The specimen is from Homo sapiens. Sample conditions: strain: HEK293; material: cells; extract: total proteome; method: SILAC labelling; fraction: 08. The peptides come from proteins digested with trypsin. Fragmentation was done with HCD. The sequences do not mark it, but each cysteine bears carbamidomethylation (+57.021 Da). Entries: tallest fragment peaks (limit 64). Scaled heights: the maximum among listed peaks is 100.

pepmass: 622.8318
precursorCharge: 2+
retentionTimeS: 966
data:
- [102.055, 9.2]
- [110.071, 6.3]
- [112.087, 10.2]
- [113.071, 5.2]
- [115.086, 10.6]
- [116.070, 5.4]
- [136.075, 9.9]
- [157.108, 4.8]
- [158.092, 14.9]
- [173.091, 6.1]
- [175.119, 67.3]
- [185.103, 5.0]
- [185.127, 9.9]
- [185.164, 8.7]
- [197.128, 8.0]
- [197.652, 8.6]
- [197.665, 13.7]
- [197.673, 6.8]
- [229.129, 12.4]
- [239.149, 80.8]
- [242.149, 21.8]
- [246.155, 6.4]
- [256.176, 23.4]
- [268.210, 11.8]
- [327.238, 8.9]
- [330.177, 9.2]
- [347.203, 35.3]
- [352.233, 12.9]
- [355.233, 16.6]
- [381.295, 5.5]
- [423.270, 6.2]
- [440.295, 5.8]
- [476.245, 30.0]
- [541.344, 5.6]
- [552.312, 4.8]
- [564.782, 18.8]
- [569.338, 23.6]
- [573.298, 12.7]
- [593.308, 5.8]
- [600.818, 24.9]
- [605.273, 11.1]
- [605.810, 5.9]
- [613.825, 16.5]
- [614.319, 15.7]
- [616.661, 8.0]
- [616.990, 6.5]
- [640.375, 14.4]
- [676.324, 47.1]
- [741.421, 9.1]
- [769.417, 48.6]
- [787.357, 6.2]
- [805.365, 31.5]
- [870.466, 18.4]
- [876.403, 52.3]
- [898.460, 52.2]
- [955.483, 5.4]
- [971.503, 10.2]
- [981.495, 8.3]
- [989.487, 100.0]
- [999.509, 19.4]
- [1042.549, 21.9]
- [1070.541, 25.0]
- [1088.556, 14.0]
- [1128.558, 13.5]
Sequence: VRLAEAEETAR, probability 99%
Precursor mass error: -2.4 ppm
Share of listed intensity explained: 79%
Precursor neutral mass: 1243.649 Da
Stretches of unproven order: none
Assigned peaks: 102.055 -> imm(E), 112.087 -> imm(R-NH3), 157.108 -> y1-H2O, 158.092 -> y1-NH3, 173.091 -> internal TA, 175.119 -> y1, 185.127 -> internal LA, 229.129 -> y2-NH3, 239.149 -> b2-NH3, 246.155 -> y2, 256.176 -> b2, 330.177 -> y3-NH3, 347.203 -> y3, 352.233 -> b3-NH3, 423.270 -> b4-NH3, 440.295 -> b4, 476.245 -> y4, 541.344 -> a5, 552.312 -> b5-NH3, 564.782 -> y10-NH3++, 569.338 -> b5, 573.298 -> y10++, 613.825 -> p-H2O++, 614.319 -> p-NH3++, 640.375 -> b6, 676.324 -> y6, 741.421 -> a7, 769.417 -> b7, 787.357 -> y7-H2O, 805.365 -> y7, 870.466 -> a8, 876.403 -> y8, 898.460 -> b8, 981.495 -> b9-H2O, 989.487 -> y9, 999.509 -> b9, 1042.549 -> a10, 1070.541 -> b10, 1128.558 -> y10-NH3